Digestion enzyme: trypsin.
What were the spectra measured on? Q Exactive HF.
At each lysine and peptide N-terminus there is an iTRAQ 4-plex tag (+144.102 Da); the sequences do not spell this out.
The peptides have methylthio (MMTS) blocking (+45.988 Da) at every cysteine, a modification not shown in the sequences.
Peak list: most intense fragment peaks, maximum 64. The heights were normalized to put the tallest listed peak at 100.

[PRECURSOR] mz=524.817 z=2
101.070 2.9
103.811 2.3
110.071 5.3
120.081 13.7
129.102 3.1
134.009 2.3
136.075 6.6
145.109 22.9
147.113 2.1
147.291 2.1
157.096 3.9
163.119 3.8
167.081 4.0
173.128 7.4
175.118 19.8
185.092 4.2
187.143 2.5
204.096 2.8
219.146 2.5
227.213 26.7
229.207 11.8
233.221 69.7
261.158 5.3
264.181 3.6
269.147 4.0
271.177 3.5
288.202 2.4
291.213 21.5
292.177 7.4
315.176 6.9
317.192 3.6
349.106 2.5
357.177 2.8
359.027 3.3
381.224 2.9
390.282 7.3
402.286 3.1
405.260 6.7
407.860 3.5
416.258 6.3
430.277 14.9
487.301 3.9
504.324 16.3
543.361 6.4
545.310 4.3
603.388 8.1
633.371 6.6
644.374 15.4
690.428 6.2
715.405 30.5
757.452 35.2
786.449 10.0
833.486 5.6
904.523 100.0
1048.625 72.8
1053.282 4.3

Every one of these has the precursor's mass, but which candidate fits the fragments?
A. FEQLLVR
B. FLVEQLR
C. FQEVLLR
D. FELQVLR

FLVEQLR, listed as B.

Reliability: almost certain
Peak identities: 1048.625 parent; 757.452 y6; 145.109 whole tag; 175.118 y1; 504.324 b3; 644.374 y5; 120.081 immonium F; 292.177 b1; 405.260 b2; 633.371 b4; 416.258 y3; 545.310 y4; 264.181 a1; 271.177 y2-NH3; 101.070 immonium Q; 357.177 int. VEQ; 288.202 y2